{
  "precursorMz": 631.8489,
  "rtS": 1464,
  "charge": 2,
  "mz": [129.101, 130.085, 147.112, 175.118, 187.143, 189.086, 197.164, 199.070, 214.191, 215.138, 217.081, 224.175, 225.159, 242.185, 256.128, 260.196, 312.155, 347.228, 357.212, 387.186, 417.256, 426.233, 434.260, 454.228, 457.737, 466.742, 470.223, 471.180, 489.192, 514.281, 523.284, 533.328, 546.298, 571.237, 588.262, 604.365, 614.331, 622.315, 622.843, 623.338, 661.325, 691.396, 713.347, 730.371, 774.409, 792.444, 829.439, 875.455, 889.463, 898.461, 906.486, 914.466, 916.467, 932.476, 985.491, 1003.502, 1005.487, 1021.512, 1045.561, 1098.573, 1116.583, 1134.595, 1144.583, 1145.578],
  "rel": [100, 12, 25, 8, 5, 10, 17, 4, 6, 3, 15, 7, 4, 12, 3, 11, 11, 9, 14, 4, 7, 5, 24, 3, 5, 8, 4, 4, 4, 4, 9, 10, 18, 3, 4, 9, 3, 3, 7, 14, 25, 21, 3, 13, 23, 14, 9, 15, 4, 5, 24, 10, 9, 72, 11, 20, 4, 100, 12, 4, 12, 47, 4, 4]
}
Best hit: KIDNTSAVSSLK
Estimated probability: 99%
Chemical formula: C53H95N15O20
Monoisotopic mass: 1261.6878 Da
Explained intensity: 64%
Cleavages seen: 11 of 11
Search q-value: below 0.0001
Source protein: SusC-like TonB-dependent receptor (Fjoh_3525, A5FE36)
Residues: 113-124
Species: Flavobacterium johnsoniae
Precursor neutral mass: 1261.683 Da
Order not shown by the fragments: none
Assignments: 129.101 y1-H2O | 130.085 y1-NH3 | 147.112 y1 | 189.086 int(TS) | 214.191 a2 | 224.175 b2-H2O | 225.159 b2-NH3 | 242.185 b2 | 260.196 y2 | 347.228 y3 | 357.212 b3 | 434.260 y4 | 454.228 b4-NH3 | 533.328 y5 | 604.365 y6 | 622.843 p-H2O^2 | 623.338 p-NH3^2 | 691.396 y7 | 713.347 b7-NH3 | 730.371 b7 | 792.444 y8 | 829.439 b8 | 889.463 y9-NH3 | 898.461 b9-H2O | 906.486 y9 | 916.467 b9 | 985.491 b10-H2O | 1003.502 b10 | 1021.512 y10 | 1098.573 b11-H2O | 1116.583 b11 | 1134.595 y11

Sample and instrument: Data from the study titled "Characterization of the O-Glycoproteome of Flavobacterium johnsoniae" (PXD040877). The sample under study is from Flavobacterium johnsoniae UW101. The sample: strain: UW101; extract: SDS-PAGE gel bands, trypsin digest. Digestion enzyme: trypsin. Data acquired on Orbitrap Fusion Lumos.